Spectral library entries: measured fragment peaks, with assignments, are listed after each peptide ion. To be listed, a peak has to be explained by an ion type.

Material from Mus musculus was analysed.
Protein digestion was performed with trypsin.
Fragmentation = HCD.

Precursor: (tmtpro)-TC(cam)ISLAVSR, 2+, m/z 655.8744
158.092	164	y1-NH3
175.119	791	y1
245.125	349	y2-NH3
262.151	163	y2
305.214	90	intact tag
344.193	112	y3-NH3
361.219	65	y3
406.262	275	b1
415.232	64	y4-NH3
432.257	118	y4
545.340	93	y5
566.293	196	b2
632.373	228	y6
646.870	999	p-H2O++
651.381	87	a3
679.377	271	b3
745.458	185	y7
748.400	274	b4-H2O
766.410	436	b4
851.495	61	a5
861.481	97	b5-H2O
879.493	398	b5
905.487	536	y8
950.531	820	b6
1049.600	401	b7
1118.627	56	b8-H2O
1136.632	277	b8
Estimated confidence: 0.99

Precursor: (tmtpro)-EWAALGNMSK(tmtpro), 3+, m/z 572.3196
157.133	31	AL-CO internal
171.113	21	LG internal
172.072	46	GN internal
185.128	16	AL internal
218.096	34	NM-CO internal
242.150	19	ALG internal
246.091	23	NM internal
285.156	63	LGN internal
303.112	21	GNM internal
305.214	27	intact tag
434.257	103	b1
451.320	376	y1
520.342	24	y2-H2O
538.352	762	y2
592.342	22	a2
620.336	132	b2
651.381	19	y3-H2O
663.377	24	a3
669.392	165	y3
691.373	472	b3
734.415	46	a4
762.410	999	b4
766.409	43	y4-NH3
783.436	85	y4
823.430	184	y5-NH3
840.457	156	y5
847.501	19	a5
875.495	153	b5
932.516	155	b6
936.515	28	y6-NH3
953.540	16	y6
1018.562	18	a7
1046.559	131	b7
Estimated confidence: 0.99

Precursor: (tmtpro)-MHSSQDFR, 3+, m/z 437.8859
120.081	120	F immonium
147.076	28	SS-CO internal
157.061	20	SS-H2O internal
158.092	64	y1-NH3
175.071	17	SS internal
175.119	196	y1
216.098	24	SQ internal
225.098	38	HS internal
244.093	22	QD internal
287.161	166	b2++
305.161	86	y2-NH3
305.214	107	intact tag
321.671	80	b3-H2O++
322.187	999	y2
330.677	115	b3++
331.125	37	SQD internal
365.187	57	b4-H2O++
408.260	195	a1
418.157	24	SSQD internal
420.187	20	y3-NH3
429.217	20	b5-H2O++
429.697	36	y7-H2O++
431.882	31	p-H2O+++
436.255	847	b1
486.730	89	b6-H2O++
495.736	73	b6++
545.318	52	a2
548.246	43	y4-NH3
565.273	85	y4
573.313	96	b2
635.280	14	y5-NH3
652.305	277	y5
660.346	26	b3
721.325	61	y6-H2O
722.310	24	y6-NH3
729.368	17	b4-H2O
739.336	460	y6
858.386	45	y7-H2O
876.395	90	y7
Estimated confidence: 0.98

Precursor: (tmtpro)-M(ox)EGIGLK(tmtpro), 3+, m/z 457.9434
143.118	349	GI-CO internal
171.113	51	GI internal
187.071	58	EG internal
282.706	38	y2++
305.214	98	intact tag
451.320	999	y1
451.940	13	p-H2O+++
452.250	291	b1
452.282	38	y6-NH3++
517.295	33	b2-CH4SO
553.298	13	a2
564.405	171	y2
574.316	161	b3-CH4SO
581.293	101	b2
603.416	18	y3-H2O
610.318	14	a3
620.304	48	b3-H2O
621.426	688	y3
638.314	690	b3
687.400	58	b4-CH4SO
723.403	89	a4
734.510	33	y4
744.422	93	b5-CH4SO
751.398	142	b4
790.411	11	b5-H2O
808.420	318	b5
Estimated confidence: 0.99